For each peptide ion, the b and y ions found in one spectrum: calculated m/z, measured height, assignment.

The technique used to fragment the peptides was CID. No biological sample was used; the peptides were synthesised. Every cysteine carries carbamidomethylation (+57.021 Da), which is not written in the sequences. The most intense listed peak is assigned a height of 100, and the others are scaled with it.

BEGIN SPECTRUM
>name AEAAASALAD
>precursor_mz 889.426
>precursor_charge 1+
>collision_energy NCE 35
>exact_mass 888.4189
m/z, Intensity (%), annotation
343.161, 2, b4
414.198, 4, b5
476.235, 4, y5
501.230, 4, b6
547.272, 3, y6
572.267, 20, b7
618.309, 3, y7
685.352, 80, b8
689.346, 4, y8
756.389, 100, b9
END SPECTRUM

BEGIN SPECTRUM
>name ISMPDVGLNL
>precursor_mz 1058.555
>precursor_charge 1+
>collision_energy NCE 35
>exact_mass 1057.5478
m/z, Intensity (%), annotation
515.319, 9, y5
544.244, 1, b5
630.346, 1, y6
643.312, 12, b6
700.333, 8, b7
727.398, 100, y7
813.417, 15, b8
858.439, 37, y8
927.460, 23, b9
945.471, 2, y9
END SPECTRUM

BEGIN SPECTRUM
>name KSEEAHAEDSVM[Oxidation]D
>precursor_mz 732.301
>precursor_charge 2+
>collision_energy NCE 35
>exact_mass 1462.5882
m/z, Intensity (%), annotation
281.080, 32, y2
341.661, 5, b6(2+)
345.177, 5, b3
380.149, 7, y3
467.181, 9, y4
474.219, 7, b4
495.695, 2, y9(2+)
545.257, 14, b5
582.208, 7, y5
592.265, 14, b11(2+)
624.738, 7, y11(2+)
665.783, 100, b12(2+)
668.254, 27, y12(2+)
682.315, 39, b6
711.250, 11, y6
753.353, 14, b7
782.287, 16, y7
882.395, 23, b8
919.346, 14, y8
990.383, 18, y9
997.422, 25, b9
1084.454, 11, b10
1119.426, 5, y10
1183.523, 68, b11
1248.469, 5, y11
1335.500, 14, y12
END SPECTRUM

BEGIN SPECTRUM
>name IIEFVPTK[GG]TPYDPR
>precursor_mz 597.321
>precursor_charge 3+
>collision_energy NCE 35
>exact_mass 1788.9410
m/z, Intensity (%), annotation
175.119, 2, y1
227.175, 17, b2
272.172, 100, y2
324.161, 6, y5(2+)
356.218, 7, b3
374.685, 2, y6(2+)
495.754, 1, y7(2+)
503.286, 10, b4
521.800, 4, b8(2+)
546.278, 1, y8(2+)
550.262, 4, y4
572.324, 15, b9(2+)
602.355, 15, b5
644.338, 13, y10(2+)
647.315, 37, y5
702.382, 1, b11(2+)
717.872, 14, y11(2+)
748.362, 8, y6
759.896, 22, b12(2+)
782.394, 68, y12(2+)
838.936, 7, y13(2+)
1042.593, 5, b8
1143.641, 7, b9
1188.601, 2, y9
END SPECTRUM

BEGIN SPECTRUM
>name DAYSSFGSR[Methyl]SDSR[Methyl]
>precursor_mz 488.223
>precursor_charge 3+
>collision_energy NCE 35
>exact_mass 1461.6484
m/z, Intensity (%), annotation
187.071, 12, b2
276.167, 5, y2
324.675, 1, y5(2+)
350.135, 13, b3
368.191, 2, y6(2+)
391.194, 2, y3
396.702, 11, y7(2+)
437.167, 6, b4
470.236, 30, y8(2+)
478.226, 9, y4
513.752, 21, y9(2+)
524.199, 8, b5
536.738, 1, b10(2+)
557.268, 100, y10(2+)
594.252, 2, b11(2+)
637.768, 2, b12(2+)
638.799, 99, y11(2+)
648.342, 1, y5
671.267, 1, b6
674.318, 1, y12(2+)
END SPECTRUM

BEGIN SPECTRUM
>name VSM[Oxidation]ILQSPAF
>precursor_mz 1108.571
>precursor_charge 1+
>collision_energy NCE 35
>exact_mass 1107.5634
m/z, Intensity (%), annotation
334.176, 2, y3
421.208, 7, y4
447.227, 2, b4
549.267, 10, y5
560.311, 16, b5
662.351, 9, y6
688.370, 24, b6
775.435, 100, y7
872.455, 5, b8
922.470, 3, y8
943.492, 39, b9
END SPECTRUM

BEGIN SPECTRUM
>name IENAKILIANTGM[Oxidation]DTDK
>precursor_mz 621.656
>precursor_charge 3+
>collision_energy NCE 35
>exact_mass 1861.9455
m/z, Intensity (%), annotation
243.134, 26, b2
262.140, 3, y2
335.200, 1, b6(2+)
341.639, 1, y6(2+)
357.177, 2, b3
363.187, 6, y3
392.163, 19, y7(2+)
428.214, 3, b4
448.284, 32, b8(2+)
449.185, 18, y8(2+)
478.214, 9, y4
483.803, 44, b9(2+)
484.703, 28, y9(2+)
540.824, 26, b10(2+)
556.309, 18, b5
591.348, 57, b11(2+)
597.787, 14, y11(2+)
654.329, 11, y12(2+)
669.393, 18, b6
682.271, 64, y6
693.376, 3, b13(2+)
718.377, 2, y13(2+)
750.890, 2, b14(2+)
753.895, 7, y14(2+)
782.477, 39, b7
783.319, 40, y7
801.414, 23, b15(2+)
810.917, 100, y15(2+)
858.927, 10, b16(2+)
875.438, 5, y16(2+)
895.561, 29, b8
897.362, 49, y8
966.598, 13, b9
968.399, 24, y9
1080.641, 4, b10
1081.483, 6, y10
END SPECTRUM

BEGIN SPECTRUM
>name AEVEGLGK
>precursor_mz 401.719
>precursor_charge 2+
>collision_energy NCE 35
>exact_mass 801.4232
m/z, Intensity (%), annotation
201.087, 52, b2
204.134, 5, y2
300.155, 10, b3
301.679, 7, y6(2+)
366.200, 8, y7(2+)
374.240, 12, y4
429.198, 4, b4
486.219, 1, b5
503.282, 24, y5
599.304, 4, b6
602.351, 100, y6
656.325, 2, b7
731.393, 2, y7
END SPECTRUM

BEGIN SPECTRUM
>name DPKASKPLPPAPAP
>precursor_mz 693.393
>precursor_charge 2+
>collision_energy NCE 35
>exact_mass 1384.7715
m/z, Intensity (%), annotation
284.160, 1, y3
549.303, 5, y6
587.353, 5, y12(2+)
627.346, 2, b6
635.880, 100, y13(2+)
759.440, 2, y8
837.483, 2, b8
974.567, 1, y10
1045.604, 3, y11
1102.625, 2, b11
END SPECTRUM

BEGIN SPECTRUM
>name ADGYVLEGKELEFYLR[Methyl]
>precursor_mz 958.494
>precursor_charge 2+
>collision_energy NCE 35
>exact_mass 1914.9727
m/z, Intensity (%), annotation
302.219, 2, y2
407.156, 4, b4
465.282, 5, y3
506.225, 3, b5
556.311, 1, y8(2+)
584.822, 2, y9(2+)
612.350, 16, y4
619.309, 5, b6
649.343, 6, y10(2+)
652.822, 1, b12(2+)
705.885, 8, y11(2+)
726.356, 3, b13(2+)
741.393, 12, y5
748.351, 7, b7
755.419, 14, y12(2+)
805.373, 5, b8
807.888, 2, b14(2+)
836.951, 11, y13(2+)
854.477, 19, y6
864.430, 2, b15(2+)
865.462, 100, y14(2+)
922.975, 21, y15(2+)
933.468, 11, b9
983.520, 31, y7
1062.510, 6, b10
1111.615, 21, y8
1168.636, 97, y9
1175.594, 5, b11
1297.679, 58, y10
1304.637, 10, b12
1410.763, 51, y11
1451.705, 2, b13
1509.831, 6, y12
1614.769, 2, b14
1672.895, 2, y13
1727.853, 4, b15
END SPECTRUM

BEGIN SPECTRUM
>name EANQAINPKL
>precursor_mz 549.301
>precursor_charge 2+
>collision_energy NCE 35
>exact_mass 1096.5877
m/z, Intensity (%), annotation
260.197, 5, y2
315.130, 1, b3
357.250, 74, y3
443.188, 3, b4
449.261, 12, y8(2+)
471.293, 100, y4
483.754, 5, b9(2+)
514.226, 10, b5
584.377, 27, y5
627.310, 26, b6
655.414, 23, y6
741.353, 18, b7
783.472, 5, y7
897.515, 6, y8
END SPECTRUM

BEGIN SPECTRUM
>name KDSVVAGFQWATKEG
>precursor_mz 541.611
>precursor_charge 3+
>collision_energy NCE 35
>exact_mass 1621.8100
m/z, Intensity (%), annotation
205.082, 5, y2
244.129, 2, b2
300.671, 2, b6(2+)
329.182, 4, b7(2+)
333.177, 7, y3
346.174, 5, y6(2+)
402.716, 6, b8(2+)
410.203, 5, y7(2+)
430.230, 7, b4
434.225, 10, y4
466.745, 41, b9(2+)
483.738, 5, y8(2+)
505.262, 53, y5
512.248, 6, y9(2+)
529.298, 6, b5
559.785, 9, b10(2+)
595.304, 13, b11(2+)
597.301, 3, y11(2+)
600.335, 4, b6
645.828, 8, b12(2+)
646.835, 2, y12(2+)
657.357, 9, b7
690.351, 3, y13(2+)
691.341, 14, y6
709.875, 100, b13(2+)
747.865, 1, y14(2+)
774.396, 32, b14(2+)
804.425, 4, b8
819.400, 2, y7
932.484, 4, b9
1290.648, 1, b12
END SPECTRUM